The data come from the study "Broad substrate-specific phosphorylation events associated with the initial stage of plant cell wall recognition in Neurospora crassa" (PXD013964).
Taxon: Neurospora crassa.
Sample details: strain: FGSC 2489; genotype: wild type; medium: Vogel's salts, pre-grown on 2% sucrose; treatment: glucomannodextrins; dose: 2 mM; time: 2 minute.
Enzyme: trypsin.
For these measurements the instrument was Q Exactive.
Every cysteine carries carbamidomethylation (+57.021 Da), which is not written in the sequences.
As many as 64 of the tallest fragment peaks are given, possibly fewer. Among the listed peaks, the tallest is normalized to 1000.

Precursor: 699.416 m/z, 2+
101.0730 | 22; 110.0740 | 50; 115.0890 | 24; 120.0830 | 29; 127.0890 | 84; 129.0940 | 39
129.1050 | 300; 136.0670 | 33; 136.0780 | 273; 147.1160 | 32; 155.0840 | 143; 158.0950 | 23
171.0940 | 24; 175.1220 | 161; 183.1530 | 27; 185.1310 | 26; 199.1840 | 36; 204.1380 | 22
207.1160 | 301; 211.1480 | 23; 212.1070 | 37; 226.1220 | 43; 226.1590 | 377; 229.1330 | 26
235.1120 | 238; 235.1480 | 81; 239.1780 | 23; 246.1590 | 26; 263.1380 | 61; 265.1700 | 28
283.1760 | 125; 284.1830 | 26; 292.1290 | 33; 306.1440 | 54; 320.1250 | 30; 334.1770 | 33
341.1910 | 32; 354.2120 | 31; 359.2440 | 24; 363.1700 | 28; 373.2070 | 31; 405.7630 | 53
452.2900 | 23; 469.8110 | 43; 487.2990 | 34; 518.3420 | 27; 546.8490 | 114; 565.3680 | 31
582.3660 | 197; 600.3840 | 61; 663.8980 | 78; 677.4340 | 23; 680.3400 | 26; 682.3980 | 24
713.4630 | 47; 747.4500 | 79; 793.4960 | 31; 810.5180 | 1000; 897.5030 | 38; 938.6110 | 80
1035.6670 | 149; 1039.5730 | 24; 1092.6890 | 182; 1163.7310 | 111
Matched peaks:
| m/z | ion |
|---|---|
| 136.0780 | immonium Y |
| 158.0950 | y1-NH3 |
| 175.1220 | y1 |
| 207.1160 | a2 |
| 229.1330 | y2-NH3 |
| 235.1120 | b2 |
| 246.1590 | y2 |
| 283.1760 | int(GPK) |
| 292.1290 | int(YAG) |
| 306.1440 | b3 |
| 334.1770 | b7-H2O++ |
| 354.2120 | int(AGPK) |
| 359.2440 | y3 |
| 363.1700 | b4 |
| 405.7630 | y7++ |
| 452.2900 | int(PLLQ) |
| 469.8110 | y8++ |
| 487.2990 | y4 |
| 518.3420 | y9++ |
| 546.8490 | y10++ |
| 565.3680 | int(PLLQI) |
| 582.3660 | y11++ |
| 600.3840 | y5 |
| 663.8980 | y12++ |
| 677.4340 | int(PKPLLQ) |
| 713.4630 | y6 |
| 793.4960 | y7-NH3 |
| 810.5180 | y7 |
| 938.6110 | y8 |
| 1035.6670 | y9 |
| 1092.6890 | y10 |
| 1163.7310 | y11 |
Candidate peptides: {"AYAGPKPLLQIAR": 0.99}
Molecular formula: C65H108N18O16
Explained intensity: 66%
Backbone bonds with an ion: 12 of 12
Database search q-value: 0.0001
Source protein: Large ribosomal subunit protein mL44 (mrpl3, Q7SA88)
Location: 157-169
Order not fixed by the main ion series: none